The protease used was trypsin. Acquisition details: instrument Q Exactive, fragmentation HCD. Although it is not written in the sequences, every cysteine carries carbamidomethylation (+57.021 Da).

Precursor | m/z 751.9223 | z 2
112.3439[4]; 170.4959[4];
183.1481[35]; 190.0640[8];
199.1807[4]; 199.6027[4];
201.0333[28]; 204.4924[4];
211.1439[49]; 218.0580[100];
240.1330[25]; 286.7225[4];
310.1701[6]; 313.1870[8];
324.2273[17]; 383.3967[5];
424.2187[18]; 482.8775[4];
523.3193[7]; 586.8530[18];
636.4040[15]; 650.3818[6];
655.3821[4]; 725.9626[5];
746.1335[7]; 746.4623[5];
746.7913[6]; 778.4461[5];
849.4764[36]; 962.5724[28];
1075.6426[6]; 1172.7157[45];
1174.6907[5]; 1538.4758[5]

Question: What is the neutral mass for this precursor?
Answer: Subtract 1.00728 from the m/z and multiply the result by 2: 1501.830 Da.

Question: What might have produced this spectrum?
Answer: GCIPLIAQLINYK, very strong, 99%

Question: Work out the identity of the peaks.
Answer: [(310.1701, "y(2)"), (424.2187, "y(3)"), (650.3818, "y(5)"), (778.4461, "y(6)"), (849.4764, "y(7)"), (962.5724, "y(8)"), (1075.6426, "y(9)"), (1172.7157, "y(10)"), (586.8530, "y(10)^2"), (218.0580, "b(2)"), (190.0640, "a(2)"), (183.1481, "int(IP-CO)"), (211.1439, "int(IP)"), (313.1870, "int(IAQ)"), (324.2273, "int(IPL)"), (523.3193, "int(PLIAQ)"), (636.4040, "int(PLIAQL)")]